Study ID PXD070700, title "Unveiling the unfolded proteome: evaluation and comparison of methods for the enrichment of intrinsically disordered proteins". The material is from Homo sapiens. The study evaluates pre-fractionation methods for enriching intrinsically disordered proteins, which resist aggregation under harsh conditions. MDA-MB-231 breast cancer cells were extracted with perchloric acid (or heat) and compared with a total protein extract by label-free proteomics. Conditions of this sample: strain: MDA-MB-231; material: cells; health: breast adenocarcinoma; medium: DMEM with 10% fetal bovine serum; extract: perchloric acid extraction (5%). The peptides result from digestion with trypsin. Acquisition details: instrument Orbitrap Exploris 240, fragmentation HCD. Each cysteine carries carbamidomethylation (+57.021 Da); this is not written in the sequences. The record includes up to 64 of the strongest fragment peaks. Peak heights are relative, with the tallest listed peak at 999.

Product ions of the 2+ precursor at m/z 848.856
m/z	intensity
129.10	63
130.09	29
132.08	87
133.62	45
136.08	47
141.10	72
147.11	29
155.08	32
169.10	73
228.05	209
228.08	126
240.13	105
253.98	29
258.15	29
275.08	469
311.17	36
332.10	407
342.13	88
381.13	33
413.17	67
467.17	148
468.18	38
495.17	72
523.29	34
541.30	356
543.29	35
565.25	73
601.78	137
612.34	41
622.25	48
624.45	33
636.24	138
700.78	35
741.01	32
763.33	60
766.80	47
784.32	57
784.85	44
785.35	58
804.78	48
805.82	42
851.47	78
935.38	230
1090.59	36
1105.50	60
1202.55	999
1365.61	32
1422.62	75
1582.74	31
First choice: NCGYPGISPEECASR (90%)
Modified residues: only the fixed ones; Molecular formula: C68H105N21O26S2; Calculated monoisotopic mass: 1695.6981 Da; Matched intensity: 55%; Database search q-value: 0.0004; Taxon: Homo sapiens; Observed mass: 1695.697 Da; Order taken from the database: N1-C2, G6-I7, S8-R15
Peak labels:
935.38,y_8
1105.50,y_10
1202.55,y_11
601.78,y_11 2+
1365.61,y_12
1422.62,y_13
275.08,b_2
332.10,b_3
495.17,b_4
467.17,a_4
155.08,PG internal
240.13,GIS-H2O internal
258.15,GIS internal
136.08,immonium Y